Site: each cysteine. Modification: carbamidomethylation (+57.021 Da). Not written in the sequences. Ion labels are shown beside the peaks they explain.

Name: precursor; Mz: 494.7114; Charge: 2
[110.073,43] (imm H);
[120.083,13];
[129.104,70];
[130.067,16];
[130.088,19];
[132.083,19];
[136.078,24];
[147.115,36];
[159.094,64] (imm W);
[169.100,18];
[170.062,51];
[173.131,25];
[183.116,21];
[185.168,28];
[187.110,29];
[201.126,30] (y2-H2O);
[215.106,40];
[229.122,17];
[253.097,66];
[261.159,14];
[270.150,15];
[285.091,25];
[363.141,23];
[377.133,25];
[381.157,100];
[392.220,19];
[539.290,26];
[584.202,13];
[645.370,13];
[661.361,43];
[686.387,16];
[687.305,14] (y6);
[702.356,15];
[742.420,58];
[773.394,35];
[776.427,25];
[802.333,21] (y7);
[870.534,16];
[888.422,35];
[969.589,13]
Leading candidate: WDDTDHLS (0.90)
Mods: none | Monoisotopic mass: 987.3934 Da | Precursor mass error: +15.0 ppm | Cleavages seen: 2 of 7 | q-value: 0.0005

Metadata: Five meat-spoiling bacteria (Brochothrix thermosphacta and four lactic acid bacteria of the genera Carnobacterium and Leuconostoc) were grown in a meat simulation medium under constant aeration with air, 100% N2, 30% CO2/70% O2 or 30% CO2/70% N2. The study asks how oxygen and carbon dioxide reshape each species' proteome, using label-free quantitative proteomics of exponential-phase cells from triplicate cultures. Proteins were cut into peptides with trypsin. The instrument in this experiment was Q Exactive HF-X; ions were fragmented by HCD.